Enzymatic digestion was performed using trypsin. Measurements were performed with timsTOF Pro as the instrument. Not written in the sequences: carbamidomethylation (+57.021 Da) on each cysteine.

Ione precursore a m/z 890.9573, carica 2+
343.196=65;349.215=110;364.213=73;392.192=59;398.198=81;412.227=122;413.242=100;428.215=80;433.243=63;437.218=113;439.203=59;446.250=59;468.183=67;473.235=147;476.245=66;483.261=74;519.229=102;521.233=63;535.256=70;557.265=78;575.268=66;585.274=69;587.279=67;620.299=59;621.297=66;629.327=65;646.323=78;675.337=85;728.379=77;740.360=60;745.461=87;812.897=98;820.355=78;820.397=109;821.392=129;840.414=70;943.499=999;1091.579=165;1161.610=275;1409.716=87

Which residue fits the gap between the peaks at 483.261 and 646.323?
Gap 163.062: tyrosine (Y), residue mass 163.063.

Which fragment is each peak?
412.227 y3; 473.235 b5; 483.261 y4; 620.299 b6; 646.323 y5; 728.379 y6-NH3; 812.897 y14++; 820.397 b8-H2O; 821.392 b8-NH3; 943.499 y8; 1161.610 y10; 1409.716 y12

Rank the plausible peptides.
GVSQTFAFPTVYAHQK 0.99

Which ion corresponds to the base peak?
Identity of m/z 943.499: y8 - the last 8 residues (PTVYAHQK), charge 1+.

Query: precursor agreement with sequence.
The expected m/z is 890.9545, making the error +3.2 ppm.

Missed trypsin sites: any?
Missed cleavages: none.

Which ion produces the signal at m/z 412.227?
m/z 412.227 = y3; the last 3 residues (HQK), charge 1+.